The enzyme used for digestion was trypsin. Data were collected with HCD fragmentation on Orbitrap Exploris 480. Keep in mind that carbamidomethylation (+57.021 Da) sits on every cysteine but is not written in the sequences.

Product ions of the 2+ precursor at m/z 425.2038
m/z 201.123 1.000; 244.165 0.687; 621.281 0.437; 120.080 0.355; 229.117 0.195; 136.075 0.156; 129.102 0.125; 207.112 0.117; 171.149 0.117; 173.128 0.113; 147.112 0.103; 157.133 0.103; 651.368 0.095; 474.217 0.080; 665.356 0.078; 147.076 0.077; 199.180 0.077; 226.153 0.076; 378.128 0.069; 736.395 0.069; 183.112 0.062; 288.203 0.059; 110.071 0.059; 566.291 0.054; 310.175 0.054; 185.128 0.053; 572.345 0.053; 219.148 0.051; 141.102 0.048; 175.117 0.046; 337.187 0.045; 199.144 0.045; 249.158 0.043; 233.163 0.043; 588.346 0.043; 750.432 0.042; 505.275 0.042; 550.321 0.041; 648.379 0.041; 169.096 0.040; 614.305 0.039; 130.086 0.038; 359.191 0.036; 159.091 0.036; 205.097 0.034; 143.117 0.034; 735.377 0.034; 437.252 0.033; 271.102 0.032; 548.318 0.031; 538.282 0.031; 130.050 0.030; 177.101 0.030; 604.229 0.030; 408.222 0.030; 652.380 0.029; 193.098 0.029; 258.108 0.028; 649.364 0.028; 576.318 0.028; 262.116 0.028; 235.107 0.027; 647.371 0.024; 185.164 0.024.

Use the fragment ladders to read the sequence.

Since the precursor at m/z 425.2038 has charge 2+, its neutral mass is 848.393 Da.

y-ion series, C-terminus onward, starting at 19.018 (water plus a proton):
y1 147.112: +128.094 = K
y2 244.165: +97.053 = P
y3 359.191: +115.026 = D
y4 474.217: +115.026 = D
y5 621.281: +147.064 = F
Last y ion to whole peptide (MH+): 228.12 = a gap consistent with D + L/I, or E + V

Together the steps give [228.12 Da]FDDPK, with each open stretch written as its mass.

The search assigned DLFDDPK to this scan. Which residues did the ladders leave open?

The gap of 228.12 is DL, calculated 228.111.
Calculated mass 848.392 Da; observed 848.393 Da.

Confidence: confident
Ions assigned:
y1: 147.112
y2: 244.165
y3: 359.191
y4: 474.217
y5: 621.281
b2: 229.117
y1-18: 129.102
y1-17: 130.086
y2-18: 226.153
a2: 201.123
FDD internal: 378.128
F immonium: 120.080